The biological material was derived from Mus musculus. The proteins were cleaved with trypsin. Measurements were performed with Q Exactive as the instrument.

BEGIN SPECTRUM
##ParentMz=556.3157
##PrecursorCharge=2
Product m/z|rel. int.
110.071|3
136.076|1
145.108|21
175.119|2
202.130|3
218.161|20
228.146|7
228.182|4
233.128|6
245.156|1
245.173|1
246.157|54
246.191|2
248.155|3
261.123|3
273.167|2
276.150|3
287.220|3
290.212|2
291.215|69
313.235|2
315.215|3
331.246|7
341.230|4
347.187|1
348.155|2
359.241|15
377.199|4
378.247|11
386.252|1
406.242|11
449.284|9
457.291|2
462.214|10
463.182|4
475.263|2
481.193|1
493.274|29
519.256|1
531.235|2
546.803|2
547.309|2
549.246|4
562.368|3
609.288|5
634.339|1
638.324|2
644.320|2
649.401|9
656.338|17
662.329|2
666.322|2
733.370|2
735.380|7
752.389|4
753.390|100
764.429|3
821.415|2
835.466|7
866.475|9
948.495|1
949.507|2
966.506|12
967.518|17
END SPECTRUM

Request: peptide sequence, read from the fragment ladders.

The precursor, m/z 556.3157 with charge state 2+, has neutral mass 1110.617 Da.

In the y series, reading runs from the C-terminus and begins at water plus a proton (19.018):
y1 291.215: +272.197 = K(+144.10)
y2 406.242: +115.027 = D
y3 493.274: +87.032 = S
y4 656.338: +163.064 = Y
y5 753.390: +97.052 = P
y6 866.475: +113.085 = L/I
From the last y ion to the intact peptide (MH+): 245.15 = T with the terminal +144.10

b ladder, read from the N-terminal end, beginning with a proton (1.007):
b1 246.157: +245.150 = T with the terminal +144.10
b2 359.241: +113.084 = L/I
b ion 821.415: +462.174 = an unresolved gap
Interval from the last b ion to the full peptide (MH+ less H2O): 272.20 = K(+144.10)

matched_peptide = (itraq4)-TIPYSDK(itraq4); calculated_mass = 1110.616 Da. Note that the steps do not separate L from I.

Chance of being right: 0.99
Fragment ions: y1+ at 291.215, y2+ at 406.242, y3+ at 493.274, y4+ at 656.338, y5+ at 753.390, y5++ at 377.199, y6+ at 866.475, b1+ at 246.157, b2+ at 359.241, b6+ at 821.415, y3-H2O+ at 475.263, y4-H2O+ at 638.324, y5-H2O+ at 735.380, b2-H2O+ at 341.230, a1+ at 218.161, a2+ at 331.246, precursor-H2O++ at 547.309, int PY-CO at 233.128, int PY at 261.123, int PYS at 348.155, int PYSD at 463.182, imm(Y) at 136.076, cleaved tag at 145.108